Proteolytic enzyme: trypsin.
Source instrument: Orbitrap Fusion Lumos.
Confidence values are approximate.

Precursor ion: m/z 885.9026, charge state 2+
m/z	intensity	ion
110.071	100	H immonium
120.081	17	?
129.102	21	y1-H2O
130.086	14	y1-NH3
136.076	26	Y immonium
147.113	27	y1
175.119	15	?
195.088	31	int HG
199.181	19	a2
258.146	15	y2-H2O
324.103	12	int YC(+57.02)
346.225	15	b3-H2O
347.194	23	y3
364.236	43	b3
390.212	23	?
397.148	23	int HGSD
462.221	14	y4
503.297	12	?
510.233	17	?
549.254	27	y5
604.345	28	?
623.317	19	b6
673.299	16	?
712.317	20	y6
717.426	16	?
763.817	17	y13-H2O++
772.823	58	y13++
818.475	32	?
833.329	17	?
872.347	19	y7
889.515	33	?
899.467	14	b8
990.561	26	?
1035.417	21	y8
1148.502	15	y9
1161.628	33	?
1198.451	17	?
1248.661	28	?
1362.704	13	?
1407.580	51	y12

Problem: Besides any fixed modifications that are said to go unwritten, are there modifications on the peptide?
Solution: Yes, this peptide carries carbamidomethylation on C9.

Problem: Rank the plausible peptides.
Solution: LIHGSDLYC(+57.02)YSDAEK [0.99]

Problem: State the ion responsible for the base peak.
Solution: m/z 110.071 is H immonium: the immonium ion of histidine.